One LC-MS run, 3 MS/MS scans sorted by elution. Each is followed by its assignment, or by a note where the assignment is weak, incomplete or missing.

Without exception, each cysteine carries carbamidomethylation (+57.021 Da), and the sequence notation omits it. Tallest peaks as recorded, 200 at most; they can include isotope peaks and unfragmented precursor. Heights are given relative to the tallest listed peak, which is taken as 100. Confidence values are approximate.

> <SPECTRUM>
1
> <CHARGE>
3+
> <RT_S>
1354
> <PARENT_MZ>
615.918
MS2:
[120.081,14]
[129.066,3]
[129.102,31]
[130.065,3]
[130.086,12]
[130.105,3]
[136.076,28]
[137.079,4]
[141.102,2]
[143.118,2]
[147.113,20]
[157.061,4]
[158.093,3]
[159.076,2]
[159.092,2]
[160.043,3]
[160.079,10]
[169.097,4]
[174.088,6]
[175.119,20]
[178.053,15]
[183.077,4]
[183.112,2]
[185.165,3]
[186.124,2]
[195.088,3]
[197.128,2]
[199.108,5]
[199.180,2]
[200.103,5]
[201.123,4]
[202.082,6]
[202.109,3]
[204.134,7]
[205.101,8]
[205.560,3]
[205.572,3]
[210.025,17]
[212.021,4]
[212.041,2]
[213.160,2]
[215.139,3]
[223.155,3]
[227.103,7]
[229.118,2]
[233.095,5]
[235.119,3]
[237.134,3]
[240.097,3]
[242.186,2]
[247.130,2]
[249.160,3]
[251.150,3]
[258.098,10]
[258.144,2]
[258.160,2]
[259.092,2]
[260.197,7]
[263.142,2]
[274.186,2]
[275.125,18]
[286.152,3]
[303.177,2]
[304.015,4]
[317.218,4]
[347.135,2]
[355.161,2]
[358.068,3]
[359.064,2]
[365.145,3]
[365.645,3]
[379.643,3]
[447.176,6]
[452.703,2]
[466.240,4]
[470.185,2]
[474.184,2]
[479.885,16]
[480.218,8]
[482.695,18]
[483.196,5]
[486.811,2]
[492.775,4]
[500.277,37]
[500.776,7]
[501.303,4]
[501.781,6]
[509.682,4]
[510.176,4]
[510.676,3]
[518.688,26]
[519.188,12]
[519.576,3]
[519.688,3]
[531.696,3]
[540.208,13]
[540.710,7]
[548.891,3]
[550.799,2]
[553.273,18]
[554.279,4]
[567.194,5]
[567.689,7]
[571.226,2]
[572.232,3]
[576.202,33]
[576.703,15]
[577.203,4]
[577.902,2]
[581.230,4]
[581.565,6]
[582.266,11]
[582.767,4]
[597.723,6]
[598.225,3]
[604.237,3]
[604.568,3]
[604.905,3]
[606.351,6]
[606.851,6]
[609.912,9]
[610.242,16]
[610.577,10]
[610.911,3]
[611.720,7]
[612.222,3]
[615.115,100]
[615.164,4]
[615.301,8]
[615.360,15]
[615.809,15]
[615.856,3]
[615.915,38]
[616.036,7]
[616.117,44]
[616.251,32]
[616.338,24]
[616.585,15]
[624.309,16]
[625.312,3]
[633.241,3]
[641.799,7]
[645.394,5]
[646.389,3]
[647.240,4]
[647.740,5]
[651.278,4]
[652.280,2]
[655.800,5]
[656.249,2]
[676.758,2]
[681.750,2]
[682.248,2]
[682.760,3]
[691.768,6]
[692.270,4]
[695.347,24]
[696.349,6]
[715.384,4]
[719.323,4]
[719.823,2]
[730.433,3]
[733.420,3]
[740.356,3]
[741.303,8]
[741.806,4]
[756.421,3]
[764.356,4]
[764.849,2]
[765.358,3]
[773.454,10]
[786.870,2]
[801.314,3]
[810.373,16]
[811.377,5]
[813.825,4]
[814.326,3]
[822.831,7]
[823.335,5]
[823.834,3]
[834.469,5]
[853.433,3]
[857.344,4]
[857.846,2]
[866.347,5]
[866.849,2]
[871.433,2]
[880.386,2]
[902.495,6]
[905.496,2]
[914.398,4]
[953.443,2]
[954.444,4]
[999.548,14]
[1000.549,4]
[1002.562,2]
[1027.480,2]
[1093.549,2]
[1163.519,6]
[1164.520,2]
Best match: NSYVAGQYDDAASYQR plus a calcium ion in place of two protons (+37.947 Da), site not determined
Posterior probability: 90%
Peak annotations:
| m/z | ion |
|---|---|
| 136.076 | immonium Y |
| 137.079 | immonium Y 13C |
| 158.093 | y1-NH3 |
| 174.088 | a2 |
| 175.119 | y1 |
| 202.082 | b2 |
| 286.152 | y2-NH3 |
| 303.177 | y2 |
| 347.135 | b3-H2O |
| 365.145 | b3 |
| 466.240 | y3 |
| 548.891 | y14^3+ |
| 553.273 | y4 |
| 554.279 | y4 13C |
| 577.902 | y15^3+ |
| 609.912 | p-H2O^3+ |
| 610.242 | p-NH3^3+ |
| 610.577 | p-NH3^3+ 13C |
| 610.911 | p-NH3^3+ 13C2 |
| 615.915 | p^3+ |
| 616.251 | p^3+ 13C |
| 616.585 | p^3+ 13C2 |
| 624.309 | y5 |
| 625.312 | y5 13C |
| 647.240 | y11-H2O^2+ |
| 647.740 | y11-NH3^2+ |
| 656.249 | y11^2+ |
| 682.760 | y12-H2O^2+ |
| 691.768 | y12^2+ |
| 692.270 | y12^2+ 13C |
| 695.347 | y6 |
| 696.349 | y6 13C |
| 741.303 | y13^2+ |
| 741.806 | y13^2+ 13C |
| 810.373 | y7 |
| 811.377 | y7 13C |
| 813.825 | y14-H2O^2+ |
| 814.326 | y14-H2O^2+ 13C |
| 822.831 | y14^2+ |
| 823.335 | y14^2+ 13C |
| 823.834 | y14^2+ 13C2 |
| 857.344 | y15-H2O^2+ |
| 857.846 | y15-H2O^2+ 13C |
| 866.347 | y15^2+ |
| 866.849 | y15^2+ 13C |

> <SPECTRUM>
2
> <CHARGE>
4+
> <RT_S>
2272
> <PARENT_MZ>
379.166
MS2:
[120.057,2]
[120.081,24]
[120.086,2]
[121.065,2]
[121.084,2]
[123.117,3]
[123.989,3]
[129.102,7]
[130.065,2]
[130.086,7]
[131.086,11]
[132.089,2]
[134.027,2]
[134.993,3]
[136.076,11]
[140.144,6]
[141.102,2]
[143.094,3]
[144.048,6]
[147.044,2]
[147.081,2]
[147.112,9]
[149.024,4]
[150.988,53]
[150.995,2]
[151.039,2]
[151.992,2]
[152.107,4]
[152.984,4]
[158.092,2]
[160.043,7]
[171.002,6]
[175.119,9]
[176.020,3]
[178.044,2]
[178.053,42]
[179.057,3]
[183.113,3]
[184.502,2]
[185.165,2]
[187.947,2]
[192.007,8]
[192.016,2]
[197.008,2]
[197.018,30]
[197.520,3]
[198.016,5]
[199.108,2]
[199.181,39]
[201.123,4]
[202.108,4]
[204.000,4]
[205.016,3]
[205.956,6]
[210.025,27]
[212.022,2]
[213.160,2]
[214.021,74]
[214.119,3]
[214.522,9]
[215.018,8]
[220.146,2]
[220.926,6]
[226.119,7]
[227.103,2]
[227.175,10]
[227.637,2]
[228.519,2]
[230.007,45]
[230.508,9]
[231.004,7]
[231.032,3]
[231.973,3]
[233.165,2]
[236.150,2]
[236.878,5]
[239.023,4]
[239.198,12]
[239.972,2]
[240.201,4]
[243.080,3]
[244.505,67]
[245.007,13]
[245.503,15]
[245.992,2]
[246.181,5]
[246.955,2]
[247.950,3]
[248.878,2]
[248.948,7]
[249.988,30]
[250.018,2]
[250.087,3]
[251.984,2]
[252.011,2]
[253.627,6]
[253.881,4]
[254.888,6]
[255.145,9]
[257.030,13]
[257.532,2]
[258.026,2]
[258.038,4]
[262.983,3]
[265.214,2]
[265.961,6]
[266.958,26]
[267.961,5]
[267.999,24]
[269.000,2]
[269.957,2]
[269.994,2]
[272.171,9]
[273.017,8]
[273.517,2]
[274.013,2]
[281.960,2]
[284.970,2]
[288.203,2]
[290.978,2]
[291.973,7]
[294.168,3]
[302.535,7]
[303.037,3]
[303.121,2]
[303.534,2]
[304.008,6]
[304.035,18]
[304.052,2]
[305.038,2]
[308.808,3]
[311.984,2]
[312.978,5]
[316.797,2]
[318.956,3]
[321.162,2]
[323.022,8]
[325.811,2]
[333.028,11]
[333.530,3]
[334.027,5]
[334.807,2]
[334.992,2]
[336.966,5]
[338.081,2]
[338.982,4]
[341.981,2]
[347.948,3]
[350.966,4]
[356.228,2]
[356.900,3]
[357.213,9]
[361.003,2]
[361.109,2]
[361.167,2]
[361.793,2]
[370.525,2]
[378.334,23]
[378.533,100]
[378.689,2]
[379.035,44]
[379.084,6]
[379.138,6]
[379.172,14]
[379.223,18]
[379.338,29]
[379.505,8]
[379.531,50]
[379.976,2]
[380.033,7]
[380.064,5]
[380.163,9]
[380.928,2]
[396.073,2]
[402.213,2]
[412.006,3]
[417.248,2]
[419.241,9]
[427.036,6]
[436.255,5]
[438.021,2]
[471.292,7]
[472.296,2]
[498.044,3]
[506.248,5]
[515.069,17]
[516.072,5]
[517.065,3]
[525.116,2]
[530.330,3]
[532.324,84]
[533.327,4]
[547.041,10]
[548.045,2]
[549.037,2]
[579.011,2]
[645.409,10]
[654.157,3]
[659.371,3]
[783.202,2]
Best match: VNEEEEFIPQVK, carrying an iron(III) ion in place of three protons (+52.911 Da) at an undetermined site
Posterior probability: 40%
Peak annotations:
| m/z | ion |
|---|---|
| 120.081 | immonium F |
| 121.084 | immonium F 13C |
| 129.102 | y1-H2O |
| 130.086 | y1-NH3 |
| 147.112 | y1 |
| 214.119 | b2 |
| 227.637 | y4-NH3^2+ |
| 236.150 | y4^2+ |
| 246.181 | y2 |
| 356.228 | y3-H2O |
| 357.213 | y3-NH3 |
| 396.073 | b3 |
| 471.292 | y4 |
| 472.296 | y4 13C |
| 525.116 | b4 |
| 654.157 | b5 |
| 783.202 | b6 |

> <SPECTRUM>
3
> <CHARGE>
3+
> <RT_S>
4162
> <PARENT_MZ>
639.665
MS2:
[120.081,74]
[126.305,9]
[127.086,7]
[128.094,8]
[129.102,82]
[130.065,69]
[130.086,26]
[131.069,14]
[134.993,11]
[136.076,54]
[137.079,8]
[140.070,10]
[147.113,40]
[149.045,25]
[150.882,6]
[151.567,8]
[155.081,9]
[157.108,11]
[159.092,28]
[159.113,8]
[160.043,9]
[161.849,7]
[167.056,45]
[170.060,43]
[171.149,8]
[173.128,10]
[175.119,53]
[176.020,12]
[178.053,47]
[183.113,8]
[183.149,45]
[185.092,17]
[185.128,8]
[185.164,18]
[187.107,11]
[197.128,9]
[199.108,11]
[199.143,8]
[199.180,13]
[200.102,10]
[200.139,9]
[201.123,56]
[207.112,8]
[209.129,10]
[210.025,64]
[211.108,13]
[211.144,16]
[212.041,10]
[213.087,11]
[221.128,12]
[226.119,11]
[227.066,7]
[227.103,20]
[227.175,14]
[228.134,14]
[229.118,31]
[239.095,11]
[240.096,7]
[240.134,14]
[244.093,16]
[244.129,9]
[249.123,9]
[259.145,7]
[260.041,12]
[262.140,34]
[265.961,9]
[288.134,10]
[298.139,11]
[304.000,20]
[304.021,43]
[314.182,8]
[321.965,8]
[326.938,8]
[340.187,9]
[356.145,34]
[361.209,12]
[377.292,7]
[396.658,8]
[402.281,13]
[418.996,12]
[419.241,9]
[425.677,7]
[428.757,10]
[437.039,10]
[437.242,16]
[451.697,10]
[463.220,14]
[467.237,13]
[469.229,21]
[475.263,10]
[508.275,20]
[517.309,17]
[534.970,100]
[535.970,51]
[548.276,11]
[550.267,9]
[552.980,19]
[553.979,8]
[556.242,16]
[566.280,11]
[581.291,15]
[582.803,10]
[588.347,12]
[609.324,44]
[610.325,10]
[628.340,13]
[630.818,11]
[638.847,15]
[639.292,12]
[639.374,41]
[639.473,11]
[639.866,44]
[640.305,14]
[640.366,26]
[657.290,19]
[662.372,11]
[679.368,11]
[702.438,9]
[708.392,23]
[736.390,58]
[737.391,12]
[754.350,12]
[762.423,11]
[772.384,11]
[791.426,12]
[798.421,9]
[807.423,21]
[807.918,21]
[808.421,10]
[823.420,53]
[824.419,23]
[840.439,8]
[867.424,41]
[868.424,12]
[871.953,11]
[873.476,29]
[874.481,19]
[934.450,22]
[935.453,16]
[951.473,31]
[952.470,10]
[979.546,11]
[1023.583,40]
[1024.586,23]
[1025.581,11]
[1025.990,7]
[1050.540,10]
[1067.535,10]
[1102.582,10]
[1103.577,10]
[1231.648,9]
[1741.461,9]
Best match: PIPEELGMVQDVTFVDK
Posterior probability: 99%
Peak annotations:
| m/z | ion |
|---|---|
| 120.081 | immonium F |
| 129.102 | y1-H2O |
| 130.086 | y1-NH3 |
| 147.113 | y1 |
| 183.149 | a2 |
| 211.144 | b2 |
| 244.129 | y2-H2O |
| 262.140 | y2 |
| 340.187 | IPE internal |
| 356.145 | PEE internal |
| 361.209 | y3 |
| 437.242 | b4 |
| 463.220 | DVTF internal |
| 467.237 | y8-H2O^2+ |
| 469.229 | IPEE internal |
| 508.275 | y4 |
| 548.276 | b5-H2O |
| 566.280 | b5 |
| 609.324 | y5 |
| 610.325 | y5 13C |
| 657.290 | PEELGM internal |
| 679.368 | b6 |
| 708.392 | y6 |
| 736.390 | b7 |
| 737.391 | b7 13C |
| 823.420 | y7 |
| 824.419 | y7 13C |
| 867.424 | b8 |
| 868.424 | b8 13C |
| 934.450 | y8-NH3 |
| 935.453 | y8-NH3 13C |
| 951.473 | y8 |
| 952.470 | y8 13C |
| 1050.540 | y9 |

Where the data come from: Sample from Homo sapiens. Conditions of this sample: material: oocyte (single cell); time: metaphase II; treatment: in vitro maturation. The proteins were cleaved with trypsin. Instrument: Q Exactive HF; fragmentation: HCD.